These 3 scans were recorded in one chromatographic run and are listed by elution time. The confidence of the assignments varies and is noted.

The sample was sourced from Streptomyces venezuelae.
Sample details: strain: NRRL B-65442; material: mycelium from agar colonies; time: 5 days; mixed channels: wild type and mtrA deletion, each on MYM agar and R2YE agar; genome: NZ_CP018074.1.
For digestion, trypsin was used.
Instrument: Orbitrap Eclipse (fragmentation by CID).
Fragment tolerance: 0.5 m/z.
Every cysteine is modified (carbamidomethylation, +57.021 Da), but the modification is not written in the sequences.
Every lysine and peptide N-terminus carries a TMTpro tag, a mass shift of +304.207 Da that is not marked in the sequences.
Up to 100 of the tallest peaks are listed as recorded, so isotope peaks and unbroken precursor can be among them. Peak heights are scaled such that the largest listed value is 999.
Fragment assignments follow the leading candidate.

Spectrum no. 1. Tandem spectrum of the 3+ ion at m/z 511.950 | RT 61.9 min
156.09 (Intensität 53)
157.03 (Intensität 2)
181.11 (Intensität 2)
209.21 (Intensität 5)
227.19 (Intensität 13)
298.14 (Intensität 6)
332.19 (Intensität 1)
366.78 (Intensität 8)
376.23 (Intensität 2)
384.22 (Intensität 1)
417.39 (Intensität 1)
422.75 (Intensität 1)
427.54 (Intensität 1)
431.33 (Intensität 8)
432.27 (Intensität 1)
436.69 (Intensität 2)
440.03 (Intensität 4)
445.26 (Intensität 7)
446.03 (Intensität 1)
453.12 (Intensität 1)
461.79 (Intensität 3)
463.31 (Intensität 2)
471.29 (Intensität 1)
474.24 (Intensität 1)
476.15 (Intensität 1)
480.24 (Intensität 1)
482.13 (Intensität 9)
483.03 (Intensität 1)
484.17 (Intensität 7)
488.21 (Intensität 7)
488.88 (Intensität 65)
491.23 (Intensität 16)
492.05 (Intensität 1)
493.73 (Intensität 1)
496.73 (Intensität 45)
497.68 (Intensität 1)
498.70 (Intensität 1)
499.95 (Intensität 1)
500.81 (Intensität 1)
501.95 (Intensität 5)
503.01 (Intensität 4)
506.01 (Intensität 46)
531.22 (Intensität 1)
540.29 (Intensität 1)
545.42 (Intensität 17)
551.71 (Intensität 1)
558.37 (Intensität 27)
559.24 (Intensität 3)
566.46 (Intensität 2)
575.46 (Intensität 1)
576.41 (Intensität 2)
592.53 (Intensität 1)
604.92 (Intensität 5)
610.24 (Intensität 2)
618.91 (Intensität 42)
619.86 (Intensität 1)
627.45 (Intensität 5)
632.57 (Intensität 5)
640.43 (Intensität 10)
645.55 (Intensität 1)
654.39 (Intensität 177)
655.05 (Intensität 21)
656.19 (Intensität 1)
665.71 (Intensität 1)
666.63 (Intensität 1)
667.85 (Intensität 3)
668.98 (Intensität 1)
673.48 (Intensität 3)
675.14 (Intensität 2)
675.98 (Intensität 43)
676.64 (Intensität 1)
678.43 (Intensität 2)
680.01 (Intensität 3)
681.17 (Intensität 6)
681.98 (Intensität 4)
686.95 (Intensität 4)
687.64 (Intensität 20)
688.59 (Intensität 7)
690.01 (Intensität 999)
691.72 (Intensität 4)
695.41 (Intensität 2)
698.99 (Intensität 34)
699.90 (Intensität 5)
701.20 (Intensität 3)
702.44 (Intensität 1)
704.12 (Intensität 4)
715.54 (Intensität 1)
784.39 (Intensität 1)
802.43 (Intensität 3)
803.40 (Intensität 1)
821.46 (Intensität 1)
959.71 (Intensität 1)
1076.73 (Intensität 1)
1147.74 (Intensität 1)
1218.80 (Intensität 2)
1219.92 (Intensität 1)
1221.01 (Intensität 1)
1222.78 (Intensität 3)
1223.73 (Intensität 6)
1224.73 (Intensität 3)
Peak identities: y(1) 156.09 | b(6)^2 488.88 | b(8)^2 618.91 | b(9)^2 654.39 | b(10)^2 690.01 | precursor-H2O^3 506.01
Peptide matches:
- ASIREDLFAAH (prob. 99%)
PTMs: only the fixed ones
Explained intensity: 75%
Bonds covered: 4 of 10
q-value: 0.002

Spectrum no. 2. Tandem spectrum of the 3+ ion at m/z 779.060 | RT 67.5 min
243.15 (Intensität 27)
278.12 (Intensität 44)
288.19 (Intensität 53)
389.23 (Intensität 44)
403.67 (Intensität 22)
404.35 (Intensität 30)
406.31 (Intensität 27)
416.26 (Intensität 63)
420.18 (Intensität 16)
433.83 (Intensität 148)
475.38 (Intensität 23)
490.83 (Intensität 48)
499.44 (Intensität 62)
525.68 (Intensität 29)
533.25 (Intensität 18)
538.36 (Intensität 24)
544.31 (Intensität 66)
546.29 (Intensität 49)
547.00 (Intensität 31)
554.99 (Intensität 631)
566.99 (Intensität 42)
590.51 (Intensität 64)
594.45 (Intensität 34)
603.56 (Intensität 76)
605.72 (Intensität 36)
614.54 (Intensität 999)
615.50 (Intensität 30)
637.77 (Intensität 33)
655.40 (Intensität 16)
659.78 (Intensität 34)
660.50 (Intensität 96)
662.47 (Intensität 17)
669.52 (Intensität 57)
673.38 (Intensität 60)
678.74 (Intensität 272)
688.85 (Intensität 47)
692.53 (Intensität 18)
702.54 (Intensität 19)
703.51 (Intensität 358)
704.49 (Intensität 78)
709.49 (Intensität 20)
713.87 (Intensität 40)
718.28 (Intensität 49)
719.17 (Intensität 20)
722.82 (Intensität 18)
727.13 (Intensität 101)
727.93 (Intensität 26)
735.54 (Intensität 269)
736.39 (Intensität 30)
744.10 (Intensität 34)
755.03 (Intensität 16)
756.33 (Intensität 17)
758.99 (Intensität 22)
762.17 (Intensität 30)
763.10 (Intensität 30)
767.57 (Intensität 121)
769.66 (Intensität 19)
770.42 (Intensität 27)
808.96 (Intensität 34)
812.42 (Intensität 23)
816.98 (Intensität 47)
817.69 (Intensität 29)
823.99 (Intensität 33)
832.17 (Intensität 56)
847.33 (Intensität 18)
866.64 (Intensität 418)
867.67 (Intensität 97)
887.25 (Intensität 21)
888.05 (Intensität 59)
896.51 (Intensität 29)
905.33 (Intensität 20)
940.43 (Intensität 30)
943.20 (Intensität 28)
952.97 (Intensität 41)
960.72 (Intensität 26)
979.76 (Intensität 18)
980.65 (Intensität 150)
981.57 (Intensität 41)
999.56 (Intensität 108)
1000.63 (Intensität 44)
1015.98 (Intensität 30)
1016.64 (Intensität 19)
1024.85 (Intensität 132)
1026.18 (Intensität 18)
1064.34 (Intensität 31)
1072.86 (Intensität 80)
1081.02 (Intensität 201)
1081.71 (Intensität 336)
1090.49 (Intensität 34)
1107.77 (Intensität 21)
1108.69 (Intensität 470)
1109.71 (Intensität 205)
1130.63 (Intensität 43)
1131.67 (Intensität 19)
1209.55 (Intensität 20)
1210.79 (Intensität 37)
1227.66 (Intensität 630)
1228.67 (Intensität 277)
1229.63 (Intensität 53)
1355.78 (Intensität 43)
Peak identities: y(2) 288.19 | y(3) 416.26 | y(4) 544.31 | y(5) 673.38 | y(8) 999.56 | y(9) 1130.63 | y(10) 1227.66 | y(10)^2 614.54 | y(11) 1355.78 | y(11)^2 678.74 | y(12)^2 735.54 | y(13)^2 816.98 | b(1) 404.35 | b(2) 475.38 | b(3) 590.51 | b(4) 703.51 | b(5) 866.64 | b(5)^2 433.83 | b(6) 980.65 | b(7) 1108.69 | b(7)^2 554.99 | b(13)^2 896.51 | b(15)^2 1024.85 | b(16)^2 1081.02 | y(12)-NH3^2 727.13 | b(4) iso1 704.49 | b(5) iso1 867.67 | y(8) iso1 1000.63 | b(7) iso1 1109.71 | y(9) iso1 1131.67 | y(10) iso1 1228.67
Peptide matches:
- VADLYNQPMN[Ammonia-loss]QTEQQLR (prob. 40%)
- VADLYNQPMNQ[Ammonia-loss]TEQQLR (prob. 25%)

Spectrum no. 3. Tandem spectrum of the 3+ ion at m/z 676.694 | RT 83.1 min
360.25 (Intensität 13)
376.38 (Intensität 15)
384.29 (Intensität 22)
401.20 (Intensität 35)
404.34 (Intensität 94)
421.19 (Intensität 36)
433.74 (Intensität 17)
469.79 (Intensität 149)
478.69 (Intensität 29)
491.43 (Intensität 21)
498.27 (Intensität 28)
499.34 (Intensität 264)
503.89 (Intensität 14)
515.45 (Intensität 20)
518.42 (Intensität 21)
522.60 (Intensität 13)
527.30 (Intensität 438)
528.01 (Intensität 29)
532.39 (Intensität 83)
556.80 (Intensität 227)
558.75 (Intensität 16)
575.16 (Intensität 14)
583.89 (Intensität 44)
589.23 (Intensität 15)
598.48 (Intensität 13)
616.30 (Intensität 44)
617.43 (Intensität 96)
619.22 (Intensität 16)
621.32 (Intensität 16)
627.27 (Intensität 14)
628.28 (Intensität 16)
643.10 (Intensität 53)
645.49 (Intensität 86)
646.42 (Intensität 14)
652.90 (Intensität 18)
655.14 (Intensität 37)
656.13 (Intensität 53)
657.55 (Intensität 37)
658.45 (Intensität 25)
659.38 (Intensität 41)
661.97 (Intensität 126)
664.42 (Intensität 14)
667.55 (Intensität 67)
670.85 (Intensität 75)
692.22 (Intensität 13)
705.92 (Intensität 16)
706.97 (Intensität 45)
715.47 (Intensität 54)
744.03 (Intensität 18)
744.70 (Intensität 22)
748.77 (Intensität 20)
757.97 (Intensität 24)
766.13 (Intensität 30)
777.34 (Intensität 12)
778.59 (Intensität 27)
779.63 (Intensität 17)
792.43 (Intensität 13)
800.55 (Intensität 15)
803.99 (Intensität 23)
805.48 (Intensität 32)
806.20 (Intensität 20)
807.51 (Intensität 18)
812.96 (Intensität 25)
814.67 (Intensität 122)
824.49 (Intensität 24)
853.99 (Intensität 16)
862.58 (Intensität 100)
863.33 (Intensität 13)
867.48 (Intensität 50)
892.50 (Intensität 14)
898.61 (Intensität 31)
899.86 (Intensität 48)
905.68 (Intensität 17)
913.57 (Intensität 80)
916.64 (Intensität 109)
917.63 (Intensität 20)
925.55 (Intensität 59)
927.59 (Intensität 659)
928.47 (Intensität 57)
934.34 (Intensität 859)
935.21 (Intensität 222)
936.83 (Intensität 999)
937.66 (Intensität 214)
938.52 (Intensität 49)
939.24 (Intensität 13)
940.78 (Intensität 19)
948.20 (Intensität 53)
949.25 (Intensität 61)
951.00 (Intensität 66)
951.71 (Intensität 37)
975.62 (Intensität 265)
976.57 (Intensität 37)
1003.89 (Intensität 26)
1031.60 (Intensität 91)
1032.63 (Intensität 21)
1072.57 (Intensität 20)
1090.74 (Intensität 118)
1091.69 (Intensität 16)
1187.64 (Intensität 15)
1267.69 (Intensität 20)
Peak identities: y(3) 401.20 | y(5) 616.30 | y(6) 715.47 | y(7) 862.58 | y(8) 975.62 | y(9)^2 556.80 | y(11)^2 643.10 | y(14)^2 812.96 | b(1) 404.34 | b(2) 532.39 | b(3) 645.49 | b(4) 744.70 | b(6) 916.64 | b(7)^2 527.30 | b(8)^2 583.89 | b(9)^2 657.55 | b(10)^2 706.97 | b(12)^2 814.67 | b(14)^2 927.59 | y(3)-NH3 384.29 | y(4)-NH3 498.27 | b(6)-H2O 898.61 | a(3) 617.43 | b(3) iso1 646.42 | b(6) iso1 917.63 | y(8) iso1 976.57
Peptide matches:
- VQLVGDDLFVTNPER, carrying a sodium ion in place of a proton (+21.982 Da) at an undetermined site (prob. 45%)
- VQIVGDDLFVTNPER and a sodium ion in place of a proton (+21.982 Da), position not fixed by the fragments (prob. 45%)